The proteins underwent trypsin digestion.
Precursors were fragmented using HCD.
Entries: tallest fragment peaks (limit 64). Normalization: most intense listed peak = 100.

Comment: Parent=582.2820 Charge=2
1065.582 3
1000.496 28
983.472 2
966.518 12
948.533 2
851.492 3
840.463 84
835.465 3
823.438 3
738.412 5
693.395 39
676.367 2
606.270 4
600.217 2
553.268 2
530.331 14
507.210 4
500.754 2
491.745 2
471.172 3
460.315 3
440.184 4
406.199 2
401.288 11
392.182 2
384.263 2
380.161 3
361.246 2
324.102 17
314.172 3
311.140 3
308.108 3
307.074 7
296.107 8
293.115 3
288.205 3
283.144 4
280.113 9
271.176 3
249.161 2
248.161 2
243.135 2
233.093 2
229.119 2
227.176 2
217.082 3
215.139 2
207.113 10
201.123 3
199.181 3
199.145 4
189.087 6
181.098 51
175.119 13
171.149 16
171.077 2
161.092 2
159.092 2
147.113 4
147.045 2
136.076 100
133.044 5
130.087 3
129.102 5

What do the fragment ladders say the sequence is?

The precursor, m/z 582.2820 with charge state 2+, has neutral mass 1162.549 Da.

y ions: C-terminus first, starting mass water plus a proton (19.018):
y1 175.119: +156.101 = R
y2 288.205: +113.086 = L/I
y3 401.288: +113.083 = L/I
y4 530.331: +129.043 = E
y5 693.395: +163.064 = Y
y6 840.463: +147.068 = F
y7 1000.496: +160.033 = C(+57.02)
What remains between the final y ion and the whole peptide (MH+)? 163.06 = Y

b series (read from the N-terminus; start 1.007, a proton):
b2 324.102: +323.095 = a gap that may be C(+57.02) + Y (this step gives no order)
b3 471.172: +147.070 = F

Match = YC(+57.02)FYELLR, mass (calc.) = 1162.548 Da. The mass differences alone cannot distinguish L from I.

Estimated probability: 0.99
Peak assignments: y1 = 175.12 | y2 = 288.21 | y3 = 401.29 | y4 = 530.33 | y5 = 693.40 | y6 = 840.46 | y7 = 1000.50 | y7^2 = 500.75 | b2 = 324.10 | b3 = 471.17 | y2-NH3 = 271.18 | y3-NH3 = 384.26 | y5-NH3 = 676.37 | y6-NH3 = 823.44 | y7-NH3 = 983.47 | y7-H2O^2 = 491.75 | a2 = 296.11 | internal LL-CO = 199.18 | internal EL-CO = 215.14 | internal LL = 227.18 | internal EL = 243.14 | internal C(+57.02)F-CO = 280.11 | internal FY-CO = 283.14 | internal YE = 293.12 | internal C(+57.02)F = 308.11 | internal FY = 311.14 | internal YEL = 406.20 | internal FYE = 440.18 | internal FYEL = 553.27 | internal C(+57.02)FYE = 600.22 | imm(C(cam)) = 133.04 | imm(Y) = 136.08